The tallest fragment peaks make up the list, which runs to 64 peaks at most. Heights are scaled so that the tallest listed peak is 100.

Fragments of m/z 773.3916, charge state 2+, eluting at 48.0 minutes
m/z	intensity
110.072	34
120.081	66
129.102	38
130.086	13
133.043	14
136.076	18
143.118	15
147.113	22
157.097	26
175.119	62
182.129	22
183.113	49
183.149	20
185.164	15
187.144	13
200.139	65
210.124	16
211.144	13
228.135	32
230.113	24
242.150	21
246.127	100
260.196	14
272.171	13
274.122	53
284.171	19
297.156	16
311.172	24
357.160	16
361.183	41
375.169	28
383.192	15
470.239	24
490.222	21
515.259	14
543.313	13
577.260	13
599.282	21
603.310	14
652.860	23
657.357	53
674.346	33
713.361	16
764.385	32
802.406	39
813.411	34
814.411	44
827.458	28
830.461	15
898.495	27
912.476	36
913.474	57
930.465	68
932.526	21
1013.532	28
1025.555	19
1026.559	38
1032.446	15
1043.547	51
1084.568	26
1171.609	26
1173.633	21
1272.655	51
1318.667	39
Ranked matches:
1. C[Carbamidomethyl]LTQLQQALEGER [0.99]
PTMs: carbamidomethylation on C1
Monoisotopic mass: 1544.7617 Da
Mass error: +4.5 ppm
Explained intensity: 35%
Bond coverage: 10 of 12
Protein's organism: Frankia alni
Measured neutral mass: 1544.769 Da
Residues whose order the peaks leave open: C1-L2, G11-E12
Ions assigned: 133.043 -> a(1); 175.119 -> y(1); 246.127 -> a(2); 274.122 -> b(2); 357.160 -> b(3)-H2O; 361.183 -> y(3); 375.169 -> b(3); 490.222 -> y(4); 599.282 -> b(5)-NH3; 603.310 -> y(5); 674.346 -> y(6); 764.385 -> precursor-H2O^2; 802.406 -> y(7); 930.465 -> y(8); 1043.547 -> y(9); 1171.609 -> y(10); 1272.655 -> y(11)

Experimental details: The sample was taken from Frankia alni ACN14a. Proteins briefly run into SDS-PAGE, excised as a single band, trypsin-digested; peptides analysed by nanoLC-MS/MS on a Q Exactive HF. enzyme=trypsin.